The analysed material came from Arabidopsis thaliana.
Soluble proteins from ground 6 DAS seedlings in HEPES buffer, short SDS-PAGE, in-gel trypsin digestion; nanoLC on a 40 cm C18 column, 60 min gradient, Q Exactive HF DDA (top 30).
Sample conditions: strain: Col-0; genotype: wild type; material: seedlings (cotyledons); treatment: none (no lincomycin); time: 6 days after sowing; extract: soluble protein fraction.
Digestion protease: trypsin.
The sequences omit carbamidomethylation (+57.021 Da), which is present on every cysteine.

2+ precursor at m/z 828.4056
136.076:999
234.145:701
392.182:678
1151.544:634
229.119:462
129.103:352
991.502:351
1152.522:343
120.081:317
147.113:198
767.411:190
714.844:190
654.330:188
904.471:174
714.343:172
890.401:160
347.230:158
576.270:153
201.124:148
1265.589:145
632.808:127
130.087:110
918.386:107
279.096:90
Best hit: IDYLCSHLCFLSK (almost certain, 99%)
Monoisotopic mass: 1654.7847 Da
Mass error: +7.2 ppm
Share of listed intensity explained: 89%
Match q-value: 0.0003
Residues whose order the peaks leave open: I1-D2, C9-F10
Peak labels: 120.08 [imm(F)] | 129.10 [y1-H2O] | 130.09 [y1-NH3] | 136.08 [imm(Y)] | 147.11 [y1] | 201.12 [a2] | 229.12 [b2] | 234.15 [y2] | 279.10 [internal DY] | 347.23 [y3] | 392.18 [b3] | 576.27 [y9++] | 632.81 [y10++] | 654.33 [y5] | 714.34 [y11++] | 714.84 [y11++ isotope] | 767.41 [y6] | 904.47 [y7] | 991.50 [y8] | 1151.54 [y9]